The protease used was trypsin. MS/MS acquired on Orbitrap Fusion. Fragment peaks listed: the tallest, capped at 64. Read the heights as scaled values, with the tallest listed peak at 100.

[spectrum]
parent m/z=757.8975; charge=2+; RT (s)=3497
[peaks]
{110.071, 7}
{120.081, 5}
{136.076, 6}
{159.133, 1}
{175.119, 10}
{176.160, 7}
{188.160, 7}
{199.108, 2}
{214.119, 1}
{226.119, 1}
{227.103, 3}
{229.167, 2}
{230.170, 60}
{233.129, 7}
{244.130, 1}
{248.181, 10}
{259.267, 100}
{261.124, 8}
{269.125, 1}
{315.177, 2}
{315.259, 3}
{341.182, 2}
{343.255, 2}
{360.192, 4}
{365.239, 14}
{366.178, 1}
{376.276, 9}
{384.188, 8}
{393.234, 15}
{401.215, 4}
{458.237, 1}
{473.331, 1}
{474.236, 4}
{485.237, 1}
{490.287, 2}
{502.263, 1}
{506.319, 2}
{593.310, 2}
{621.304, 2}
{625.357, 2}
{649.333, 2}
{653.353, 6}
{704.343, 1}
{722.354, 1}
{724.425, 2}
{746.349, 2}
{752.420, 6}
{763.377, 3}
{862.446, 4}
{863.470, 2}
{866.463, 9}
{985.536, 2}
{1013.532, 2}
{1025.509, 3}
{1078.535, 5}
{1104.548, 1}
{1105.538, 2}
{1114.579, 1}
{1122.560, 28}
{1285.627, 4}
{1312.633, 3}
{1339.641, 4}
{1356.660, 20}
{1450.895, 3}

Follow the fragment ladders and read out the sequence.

The precursor at m/z 757.8975 with charge 2+ has a neutral mass of 1513.780 Da.

The y series goes from the C-terminus, and its starting value is water plus a proton (19.018):
y1 175.119: +156.101 = R
y3 401.215: +226.096 = a gap (could be E + P, in either order)
y4 502.263: +101.048 = T
y5 649.333: +147.070 = F
y6 763.377: +114.044 = N
y7 862.446: +99.069 = V
y8 1025.509: +163.063 = Y
y9 1122.560: +97.051 = P
End of the y ladder to MH+: 392.23 = Y with the terminal +229.16

b-ion series, N-terminus onward, starting at 1.007 (a proton):
b1 393.234: +392.227 = Y with the terminal +229.16
b2 490.287: +97.053 = P
b3 653.353: +163.066 = Y
b4 752.420: +99.067 = V
b5 866.463: +114.043 = N
b6 1013.532: +147.069 = F
b7 1114.579: +101.047 = T
Remaining mass between the last b ion and MH+ - H2O: 382.20 = a stretch of undetermined residues

So far the sequence reads [TMT6plex]-YPYVNFT[gap 226.096]R, with masses in place of the unread parts.

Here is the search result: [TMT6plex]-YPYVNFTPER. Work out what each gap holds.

Gap 226.096 -> PE (226.095)
Peptide mass: 1513.777 Da (calculated).

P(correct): 99%
Peak identities:
| m/z | ion |
|---|---|
| 175.119 | y1 |
| 401.215 | y3 |
| 502.263 | y4 |
| 649.333 | y5 |
| 763.377 | y6 |
| 862.446 | y7 |
| 1025.509 | y8 |
| 1122.560 | y9 |
| 393.234 | b1 |
| 490.287 | b2 |
| 653.353 | b3 |
| 752.420 | b4 |
| 866.463 | b5 |
| 1013.532 | b6 |
| 1114.579 | b7 |
| 384.188 | y3-17 |
| 485.237 | y4-17 |
| 746.349 | y6-17 |
| 1104.548 | y9-18 |
| 1105.538 | y9-17 |
| 365.239 | a1 |
| 625.357 | a3 |
| 724.425 | a4 |
| 985.536 | a6 |
| 360.192 | internal PYV |
| 474.236 | internal PYVN |
| 621.304 | internal PYVNF |
| 722.354 | internal PYVNFT |
| 120.081 | imm(F) |
| 136.076 | imm(Y) |
| 230.170 | cleaved tag |